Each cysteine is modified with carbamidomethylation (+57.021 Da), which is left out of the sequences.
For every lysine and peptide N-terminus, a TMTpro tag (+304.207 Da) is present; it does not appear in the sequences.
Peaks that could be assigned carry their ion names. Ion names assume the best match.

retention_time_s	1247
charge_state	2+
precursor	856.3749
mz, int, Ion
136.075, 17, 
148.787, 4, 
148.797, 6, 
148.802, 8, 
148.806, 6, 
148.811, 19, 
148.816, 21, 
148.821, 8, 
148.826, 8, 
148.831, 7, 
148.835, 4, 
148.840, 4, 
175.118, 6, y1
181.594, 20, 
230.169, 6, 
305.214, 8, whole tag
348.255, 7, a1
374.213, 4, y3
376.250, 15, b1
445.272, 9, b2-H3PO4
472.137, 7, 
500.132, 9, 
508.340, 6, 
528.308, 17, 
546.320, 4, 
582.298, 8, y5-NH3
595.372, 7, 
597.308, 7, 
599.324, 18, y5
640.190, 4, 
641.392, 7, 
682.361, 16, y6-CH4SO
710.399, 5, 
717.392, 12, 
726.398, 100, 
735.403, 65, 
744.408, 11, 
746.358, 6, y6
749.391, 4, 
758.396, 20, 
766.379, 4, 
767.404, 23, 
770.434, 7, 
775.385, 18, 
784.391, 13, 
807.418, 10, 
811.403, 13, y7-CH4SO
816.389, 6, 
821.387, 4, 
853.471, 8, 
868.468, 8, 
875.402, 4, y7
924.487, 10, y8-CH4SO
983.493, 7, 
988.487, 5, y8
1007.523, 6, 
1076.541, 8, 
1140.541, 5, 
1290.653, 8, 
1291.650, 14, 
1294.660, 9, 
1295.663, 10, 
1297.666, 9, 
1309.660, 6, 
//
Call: AS[Phospho]T[Phospho]IEM[Oxidation]PQQAR - 90%
Theoretical neutral mass: 1710.7374 Da; Mass error: -1.3 ppm; Share of listed intensity explained: 17%; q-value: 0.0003; Protein match: Phospholamban (Pln, P61014); Taxon: Mus musculus; Order not shown by the fragments: S2-T3, P7-Q8, Q9-A10

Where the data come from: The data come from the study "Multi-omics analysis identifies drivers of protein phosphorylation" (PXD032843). The sample was sourced from Mus musculus. Digested with trypsin. Fragmentation method: HCD.